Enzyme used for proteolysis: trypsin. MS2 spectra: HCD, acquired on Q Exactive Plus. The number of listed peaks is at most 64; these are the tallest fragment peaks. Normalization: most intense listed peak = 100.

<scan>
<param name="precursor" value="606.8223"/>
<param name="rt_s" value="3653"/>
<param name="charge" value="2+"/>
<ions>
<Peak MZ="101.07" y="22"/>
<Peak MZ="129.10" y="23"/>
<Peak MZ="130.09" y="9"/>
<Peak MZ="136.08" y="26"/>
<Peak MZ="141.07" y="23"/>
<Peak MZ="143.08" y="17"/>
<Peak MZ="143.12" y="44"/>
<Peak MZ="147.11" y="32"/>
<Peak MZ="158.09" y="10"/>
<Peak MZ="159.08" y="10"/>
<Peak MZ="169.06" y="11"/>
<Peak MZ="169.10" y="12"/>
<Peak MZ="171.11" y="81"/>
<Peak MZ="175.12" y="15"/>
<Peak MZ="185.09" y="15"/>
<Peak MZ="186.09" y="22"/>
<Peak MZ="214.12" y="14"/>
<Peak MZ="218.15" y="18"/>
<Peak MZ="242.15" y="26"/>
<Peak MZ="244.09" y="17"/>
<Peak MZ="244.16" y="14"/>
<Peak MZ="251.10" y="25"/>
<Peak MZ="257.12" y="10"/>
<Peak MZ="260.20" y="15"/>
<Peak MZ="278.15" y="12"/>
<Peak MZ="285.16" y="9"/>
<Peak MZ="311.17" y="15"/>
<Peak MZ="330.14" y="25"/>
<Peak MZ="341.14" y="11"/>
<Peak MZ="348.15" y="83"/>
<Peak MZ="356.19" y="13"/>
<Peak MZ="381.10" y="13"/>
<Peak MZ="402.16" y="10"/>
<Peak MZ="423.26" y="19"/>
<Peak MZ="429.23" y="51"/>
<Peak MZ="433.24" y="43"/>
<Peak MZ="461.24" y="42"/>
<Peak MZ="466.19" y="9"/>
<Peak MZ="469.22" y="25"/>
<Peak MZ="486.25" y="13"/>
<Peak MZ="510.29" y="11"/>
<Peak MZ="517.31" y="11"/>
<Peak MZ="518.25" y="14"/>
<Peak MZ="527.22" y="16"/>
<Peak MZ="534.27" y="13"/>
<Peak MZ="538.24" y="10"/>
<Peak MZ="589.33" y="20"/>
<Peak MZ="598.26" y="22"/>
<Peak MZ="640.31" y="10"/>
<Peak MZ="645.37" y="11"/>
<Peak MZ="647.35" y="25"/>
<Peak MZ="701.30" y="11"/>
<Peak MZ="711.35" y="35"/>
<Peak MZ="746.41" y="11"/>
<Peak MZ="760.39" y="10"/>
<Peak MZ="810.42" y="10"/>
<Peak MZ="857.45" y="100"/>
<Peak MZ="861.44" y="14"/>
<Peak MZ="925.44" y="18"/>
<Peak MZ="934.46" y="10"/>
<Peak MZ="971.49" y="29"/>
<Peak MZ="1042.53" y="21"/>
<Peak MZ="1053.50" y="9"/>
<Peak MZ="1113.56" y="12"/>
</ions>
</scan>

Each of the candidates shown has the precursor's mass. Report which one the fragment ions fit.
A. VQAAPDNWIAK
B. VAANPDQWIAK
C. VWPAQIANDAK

B fits best. The b and y ions that match come to 4 for A, 14 for B and 3 for C.

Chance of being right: 99%
Peak assignments: 101.07: imm Q; 129.10: y(1)-H2O; 130.09: y(1)-NH3; 143.12: a(2); 147.11: y(1); 171.11: b(2); 218.15: y(2); 242.15: b(3); 257.12: int(AAN); 341.14: int(PDQ); 356.19: b(4); 429.23: y(7)^2; 486.25: y(8)^2; 517.31: y(4); 527.22: int(PDQW); 640.31: int(PDQWI); 645.37: y(5); 711.35: int(PDQWIA); 760.39: y(6); 857.45: y(7); 971.49: y(8); 1042.53: y(9); 1113.56: y(10)